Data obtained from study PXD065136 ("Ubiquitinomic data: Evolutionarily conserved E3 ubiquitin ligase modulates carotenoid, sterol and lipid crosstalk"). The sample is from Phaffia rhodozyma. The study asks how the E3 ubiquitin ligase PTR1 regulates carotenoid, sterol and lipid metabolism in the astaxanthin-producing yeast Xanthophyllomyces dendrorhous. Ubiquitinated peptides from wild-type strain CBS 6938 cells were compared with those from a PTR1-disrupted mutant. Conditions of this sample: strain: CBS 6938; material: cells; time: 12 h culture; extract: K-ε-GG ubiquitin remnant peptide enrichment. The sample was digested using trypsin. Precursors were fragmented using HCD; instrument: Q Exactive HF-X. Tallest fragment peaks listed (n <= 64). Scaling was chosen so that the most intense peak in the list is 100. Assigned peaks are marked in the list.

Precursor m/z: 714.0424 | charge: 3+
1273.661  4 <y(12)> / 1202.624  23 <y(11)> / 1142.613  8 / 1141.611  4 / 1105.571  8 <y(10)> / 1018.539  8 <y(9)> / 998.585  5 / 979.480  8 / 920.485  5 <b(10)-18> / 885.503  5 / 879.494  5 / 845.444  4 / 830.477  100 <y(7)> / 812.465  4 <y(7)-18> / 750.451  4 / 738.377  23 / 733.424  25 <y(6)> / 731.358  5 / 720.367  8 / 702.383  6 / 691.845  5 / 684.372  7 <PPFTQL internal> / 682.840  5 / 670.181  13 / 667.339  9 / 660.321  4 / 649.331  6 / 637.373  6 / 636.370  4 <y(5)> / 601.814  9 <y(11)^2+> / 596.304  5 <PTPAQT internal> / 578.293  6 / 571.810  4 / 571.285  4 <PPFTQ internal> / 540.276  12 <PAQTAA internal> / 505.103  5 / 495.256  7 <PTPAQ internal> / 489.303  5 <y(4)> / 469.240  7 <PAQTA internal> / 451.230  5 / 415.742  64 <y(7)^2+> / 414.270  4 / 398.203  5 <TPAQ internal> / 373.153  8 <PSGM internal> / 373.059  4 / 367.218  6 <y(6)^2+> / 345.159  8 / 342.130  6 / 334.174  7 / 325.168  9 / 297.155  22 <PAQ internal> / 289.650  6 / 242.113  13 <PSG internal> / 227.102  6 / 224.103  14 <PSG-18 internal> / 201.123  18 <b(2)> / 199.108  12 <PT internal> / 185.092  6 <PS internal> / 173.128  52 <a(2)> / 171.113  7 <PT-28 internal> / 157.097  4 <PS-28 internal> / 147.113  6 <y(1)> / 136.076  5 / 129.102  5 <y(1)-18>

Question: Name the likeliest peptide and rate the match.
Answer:
#1 SIPTPAQTAAPSGMPPFTQLK | secure

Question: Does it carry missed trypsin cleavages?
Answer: Zero.

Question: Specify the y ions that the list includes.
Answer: y1, y4, y5, y6, y7, y9, y10, y11 and y12.

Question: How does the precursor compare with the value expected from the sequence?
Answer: The calculated m/z comes out at 714.0418, for an error of +0.9 ppm.